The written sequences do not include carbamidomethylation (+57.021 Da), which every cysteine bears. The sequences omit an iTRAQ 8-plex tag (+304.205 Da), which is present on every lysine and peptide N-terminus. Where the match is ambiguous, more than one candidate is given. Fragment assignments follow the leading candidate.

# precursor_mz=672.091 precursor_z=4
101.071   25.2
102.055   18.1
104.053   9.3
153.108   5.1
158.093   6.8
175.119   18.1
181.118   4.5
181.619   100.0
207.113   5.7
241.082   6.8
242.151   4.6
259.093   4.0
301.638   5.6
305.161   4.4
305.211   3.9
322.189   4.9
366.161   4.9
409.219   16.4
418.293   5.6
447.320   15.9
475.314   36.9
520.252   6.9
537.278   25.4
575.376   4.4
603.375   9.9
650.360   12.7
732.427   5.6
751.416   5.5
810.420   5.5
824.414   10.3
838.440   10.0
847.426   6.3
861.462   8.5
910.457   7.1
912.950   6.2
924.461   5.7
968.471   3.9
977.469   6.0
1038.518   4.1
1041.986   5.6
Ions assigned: no ion series assigned
Candidate: no reliable match
Observed mass: 2684.335 Da

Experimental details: Organism: Capra hircus. The sample: strain: Anhui white goat; material: ovary; itraq mix: prepubertal and pubertal ovaries. Digestion protease: trypsin. Data acquired on Q Exactive HF.